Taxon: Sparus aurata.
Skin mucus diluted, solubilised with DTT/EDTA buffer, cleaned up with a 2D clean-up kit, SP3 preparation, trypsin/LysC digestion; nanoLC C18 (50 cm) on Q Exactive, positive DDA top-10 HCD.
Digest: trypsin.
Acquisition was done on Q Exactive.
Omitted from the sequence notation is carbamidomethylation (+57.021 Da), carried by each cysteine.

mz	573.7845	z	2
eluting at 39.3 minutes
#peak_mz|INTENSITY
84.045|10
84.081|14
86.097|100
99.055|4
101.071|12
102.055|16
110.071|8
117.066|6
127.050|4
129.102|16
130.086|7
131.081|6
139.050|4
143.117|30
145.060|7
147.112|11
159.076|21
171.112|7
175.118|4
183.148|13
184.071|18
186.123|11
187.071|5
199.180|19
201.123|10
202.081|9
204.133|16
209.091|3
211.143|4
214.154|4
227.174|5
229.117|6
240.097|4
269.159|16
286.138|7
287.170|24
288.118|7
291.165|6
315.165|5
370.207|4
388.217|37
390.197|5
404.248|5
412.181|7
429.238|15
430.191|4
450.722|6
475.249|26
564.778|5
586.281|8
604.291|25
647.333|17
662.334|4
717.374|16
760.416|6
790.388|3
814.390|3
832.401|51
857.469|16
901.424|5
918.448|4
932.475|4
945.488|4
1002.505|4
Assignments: y1 +K 147.11, y2 +G 204.13, y3 +S 291.17, y4 +P 388.22, y5 +S 475.25, y6 +E 604.29, y7 +I 717.37, y8 +D 832.40, y9 +I 945.49, y10 +G 1002.51, b2 +GS 145.06, b3 +G 202.08, b4 +I 315.17, b5 +D 430.19, y1-H2O 129.10, y1-NH3 130.09, y2-H2O 186.12, y4-H2O 370.21, y6-H2O 586.28, y8-H2O 814.39, b2-H2O 127.05, b3-H2O 184.07, b5-H2O 412.18, a2 117.07, a4 287.17, precursor-H2O^2+ 564.78, internal GI-CO 143.12, internal GI 171.11, internal ID-CO 201.12, internal ID 229.12, internal GID 286.14, imm E-H2O 84.05, imm K-NH3 84.08, imm L/I 86.10, imm E 102.06
Peptide matches: {"GSGIDIESPSGK": 0.99}
Mods: none
Intensity explained: 70%
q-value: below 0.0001
From protein: AHNAK nucleoprotein (AHNAK, A0A671VWS5)
Position in protein: 3896-3907
Measured neutral mass: 1145.554 Da